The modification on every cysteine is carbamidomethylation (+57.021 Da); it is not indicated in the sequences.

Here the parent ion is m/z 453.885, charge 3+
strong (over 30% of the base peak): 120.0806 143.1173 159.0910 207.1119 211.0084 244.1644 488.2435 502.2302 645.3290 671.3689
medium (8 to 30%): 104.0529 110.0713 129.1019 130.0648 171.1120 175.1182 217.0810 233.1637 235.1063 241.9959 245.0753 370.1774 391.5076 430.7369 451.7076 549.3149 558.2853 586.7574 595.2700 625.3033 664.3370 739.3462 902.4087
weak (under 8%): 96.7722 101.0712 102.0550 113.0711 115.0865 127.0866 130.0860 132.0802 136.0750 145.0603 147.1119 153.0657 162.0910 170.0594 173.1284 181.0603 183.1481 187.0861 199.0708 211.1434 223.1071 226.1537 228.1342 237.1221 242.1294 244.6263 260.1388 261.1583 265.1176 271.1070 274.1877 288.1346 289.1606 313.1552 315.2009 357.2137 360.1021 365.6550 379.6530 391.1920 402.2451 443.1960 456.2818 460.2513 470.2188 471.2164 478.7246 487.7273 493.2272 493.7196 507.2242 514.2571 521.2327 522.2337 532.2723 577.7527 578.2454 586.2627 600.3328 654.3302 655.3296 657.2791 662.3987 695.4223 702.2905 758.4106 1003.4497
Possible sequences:
* AVWTYNHPSER (0.99)
Formula: C61H86N18O18; Backbone bonds with an ion: 8 of 10; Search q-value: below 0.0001; Order not fixed by the main ion series: A1-V2, S9-E10
Peak assignments: imm E at 102.0550, imm H at 110.0713, imm Y at 136.0750, a2 at 143.1173, imm W at 159.0910, b2 at 171.1120, y1 at 175.1182, y4++ at 244.6263, y5++ at 313.1552, y6++ at 370.1774, y3 at 391.1920, y7-NH3++ at 443.1960, y7++ at 451.7076, y4-NH3 at 471.2164, y4 at 488.2435, y8-H2O++ at 493.2272, y8-NH3++ at 493.7196, y8++ at 502.2302, y9-H2O++ at 586.2627, y9-NH3++ at 586.7574, y9++ at 595.2700, y5 at 625.3033, y6 at 739.3462, y7 at 902.4087, y8 at 1003.4497
Probable co-eluting peptide: DEDFINR (2+), giving b2 at 245.0753, y2 at 289.1606, b3 at 360.1021, y3 at 402.2451, y4 at 549.3149, y5 at 664.3370

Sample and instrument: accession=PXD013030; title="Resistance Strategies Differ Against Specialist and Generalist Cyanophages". Sample conditions: organism: Synechococcus; treatment: cyanophage infection. Digestion of the proteins employed trypsin. Instrument and fragmentation method: Q Exactive, HCD.